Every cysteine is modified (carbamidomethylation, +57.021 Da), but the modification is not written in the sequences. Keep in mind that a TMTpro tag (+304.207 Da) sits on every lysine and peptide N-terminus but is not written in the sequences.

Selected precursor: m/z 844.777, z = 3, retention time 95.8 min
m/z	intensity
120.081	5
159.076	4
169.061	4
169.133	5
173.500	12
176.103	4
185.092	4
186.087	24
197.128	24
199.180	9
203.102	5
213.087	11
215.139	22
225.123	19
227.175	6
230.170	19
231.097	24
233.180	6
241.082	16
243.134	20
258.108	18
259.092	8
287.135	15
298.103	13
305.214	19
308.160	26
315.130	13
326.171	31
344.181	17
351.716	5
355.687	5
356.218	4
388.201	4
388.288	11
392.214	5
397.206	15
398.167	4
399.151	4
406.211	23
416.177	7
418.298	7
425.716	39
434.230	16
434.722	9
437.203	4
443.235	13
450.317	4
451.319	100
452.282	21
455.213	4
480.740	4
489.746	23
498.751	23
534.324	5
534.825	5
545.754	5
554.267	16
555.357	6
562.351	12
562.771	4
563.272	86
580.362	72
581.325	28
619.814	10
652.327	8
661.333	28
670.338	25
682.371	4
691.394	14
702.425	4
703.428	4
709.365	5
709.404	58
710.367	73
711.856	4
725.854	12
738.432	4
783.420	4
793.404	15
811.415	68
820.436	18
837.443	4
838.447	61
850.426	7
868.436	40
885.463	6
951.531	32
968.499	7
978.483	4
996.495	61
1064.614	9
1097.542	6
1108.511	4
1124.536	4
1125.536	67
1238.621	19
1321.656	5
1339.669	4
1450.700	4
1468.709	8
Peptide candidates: {"FEETGQELTELLEEEK": 0.99}
Formula: C99[13C]14H180N20[15N]4O40; Share of listed intensity explained: 67%; Bond coverage: 15 of 15
Fragment matches:
120.081 → imm F
159.076 → internal TG
186.087 → internal GQ
197.128 → internal LT-18
199.180 → internal LL-28
203.102 → internal ET-28
213.087 → internal ET-18
215.139 → internal LT
225.123 → internal EL-18
227.175 → internal LL
231.097 → internal ET
241.082 → internal EE-18
243.134 → internal EL
258.108 → internal QE
259.092 → internal EE
287.135 → internal TGQ
305.214 → intact tag
315.130 → internal GQE
326.171 → internal ELT-18
344.181 → internal ELT
356.218 → internal ELL
416.177 → internal ETGQ
451.319 → y1
452.282 → b1
562.351 → y2-18
580.362 → y2
581.325 → b2
682.371 → a3
691.394 → y3-18
709.404 → y3
710.367 → b3
783.420 → a4
793.404 → b4-18
811.415 → b4
820.436 → y4-18
838.447 → y4
850.426 → b5-18
868.436 → b5
951.531 → y5
968.499 → a6
978.483 → b6-18
996.495 → b6
1064.614 → y6
1097.542 → a7
1108.511 → b7-17
1125.536 → b7
1238.621 → b8
1321.656 → b9-18
1339.669 → b9
1450.700 → b10-18
1468.709 → b10

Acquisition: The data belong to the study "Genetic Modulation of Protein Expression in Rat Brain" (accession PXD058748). Material from Rattus norvegicus was analysed. The sample: material: whole brain. The protease here was trypsin. The fragmentation method was HCD, and the measurements were made on Orbitrap Fusion.